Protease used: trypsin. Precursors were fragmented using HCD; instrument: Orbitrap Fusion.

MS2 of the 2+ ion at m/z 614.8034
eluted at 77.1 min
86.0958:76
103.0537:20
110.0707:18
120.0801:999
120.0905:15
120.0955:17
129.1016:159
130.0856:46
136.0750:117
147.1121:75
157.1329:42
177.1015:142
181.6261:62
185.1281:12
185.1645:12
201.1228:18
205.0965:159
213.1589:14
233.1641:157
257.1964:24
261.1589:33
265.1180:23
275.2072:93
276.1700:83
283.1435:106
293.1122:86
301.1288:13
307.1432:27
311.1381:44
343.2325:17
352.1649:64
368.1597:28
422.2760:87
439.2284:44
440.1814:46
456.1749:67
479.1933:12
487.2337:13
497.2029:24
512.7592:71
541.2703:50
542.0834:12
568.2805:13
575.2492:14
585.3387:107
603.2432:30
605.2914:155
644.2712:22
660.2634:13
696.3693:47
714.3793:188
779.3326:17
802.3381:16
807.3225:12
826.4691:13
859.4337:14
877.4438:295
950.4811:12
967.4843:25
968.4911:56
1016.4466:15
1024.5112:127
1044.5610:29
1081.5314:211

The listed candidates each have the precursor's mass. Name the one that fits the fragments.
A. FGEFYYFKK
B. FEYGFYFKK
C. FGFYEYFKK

Answer: C, FGFYEYFKK.

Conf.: high
Ion assignments: immonium F (120.0801), y1-H2O (129.1016), y1-NH3 (130.0856), immonium Y (136.0750), y1 (147.1121), a2 (177.1015), b2 (205.0965), y2-H2O (257.1964), int YE-CO (265.1180), y2 (275.2072), int FK (276.1700), int FY-CO (283.1435), int YE (293.1122), int FY (311.1381), b3 (352.1649), int GFY (368.1597), y3 (422.2760), y6++ (439.2284), int FYE (440.1814), int YEY (456.1749), int GFYE (497.2029), y7++ (512.7592), y8++ (541.2703), y4 (585.3387), int FYEY (603.2432), b5 (644.2712), y5-H2O (696.3693), y5 (714.3793), y6-H2O (859.4337), y6 (877.4438), y7 (1024.5112), y8 (1081.5314)